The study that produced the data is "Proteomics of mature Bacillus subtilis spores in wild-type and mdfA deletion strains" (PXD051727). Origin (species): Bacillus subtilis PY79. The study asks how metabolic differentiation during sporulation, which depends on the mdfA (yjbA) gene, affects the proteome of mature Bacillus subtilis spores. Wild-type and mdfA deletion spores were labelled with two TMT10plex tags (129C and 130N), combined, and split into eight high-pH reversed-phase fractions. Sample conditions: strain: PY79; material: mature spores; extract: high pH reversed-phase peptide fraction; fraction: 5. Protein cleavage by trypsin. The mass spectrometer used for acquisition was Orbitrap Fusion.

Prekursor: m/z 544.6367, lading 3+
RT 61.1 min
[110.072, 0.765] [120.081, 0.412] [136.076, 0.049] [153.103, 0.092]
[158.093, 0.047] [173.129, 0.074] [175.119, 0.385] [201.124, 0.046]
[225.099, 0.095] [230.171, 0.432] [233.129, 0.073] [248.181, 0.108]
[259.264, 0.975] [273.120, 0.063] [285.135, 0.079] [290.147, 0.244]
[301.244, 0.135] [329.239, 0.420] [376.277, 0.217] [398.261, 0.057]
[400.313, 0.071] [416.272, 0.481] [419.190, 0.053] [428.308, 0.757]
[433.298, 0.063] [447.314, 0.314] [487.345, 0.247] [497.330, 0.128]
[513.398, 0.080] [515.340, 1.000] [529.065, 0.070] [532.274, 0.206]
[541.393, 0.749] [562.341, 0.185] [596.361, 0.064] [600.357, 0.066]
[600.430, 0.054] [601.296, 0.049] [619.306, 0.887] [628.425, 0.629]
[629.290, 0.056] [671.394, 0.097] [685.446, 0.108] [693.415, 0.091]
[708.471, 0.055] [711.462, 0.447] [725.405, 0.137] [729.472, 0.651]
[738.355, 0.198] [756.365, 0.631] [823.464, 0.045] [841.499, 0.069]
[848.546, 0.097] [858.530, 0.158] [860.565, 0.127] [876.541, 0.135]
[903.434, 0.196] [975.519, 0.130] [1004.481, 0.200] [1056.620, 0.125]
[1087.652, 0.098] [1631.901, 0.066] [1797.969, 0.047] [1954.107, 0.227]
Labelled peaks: y1 at 175.119; y2 at 290.147; y3 at 419.190; y4 at 532.274; y5 at 619.306; y6 at 756.365; y7 at 903.434; y8 at 1004.481; b1 at 329.239; b2 at 416.272; b3 at 515.340; b4 at 628.425; b5 at 729.472; b6 at 876.541; y1-NH3 at 158.093; y2-NH3 at 273.120; y5-H2O at 601.296; y6-H2O at 738.355; b2-H2O at 398.261; b3-H2O at 497.330; b5-H2O at 711.462; b6-H2O at 858.530; a1 at 301.244; a3 at 487.345; a4 at 600.430; a6 at 848.546; p at 1631.901; internal-SL-CO at 173.129; internal-SL at 201.124; internal-HS at 225.099; internal-FH at 285.135; immonium H at 110.072; immonium F at 120.081; intact tag at 230.171
Candidates:
1. (+229.16)-VSVITFHSLEDR: 99%
Modifications: a TMT 6/10/11-plex tag on the N-terminus
Molecular formula: C70[13C]4H119N18[15N]O22
Monoisotopic mass: 1630.8882 Da
Precursor error: +0.1 ppm
Share of listed intensity explained: 65%
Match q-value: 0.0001
Protein match: Ribosomal RNA small subunit methyltransferase H (rsmH, Q07876)
Species: Bacillus subtilis
Neutral mass: 1630.888 Da
Order taken from the database: none
Likely interfering peptide: (+229.16)-EAAVALGVPYGK(+229.16), charge 3, m/z 545.00; its peaks: y1 at 376.277; y2 at 433.298; y3 at 596.361; b4 at 600.357; b5 at 671.394; y4 at 693.415; b7 at 841.499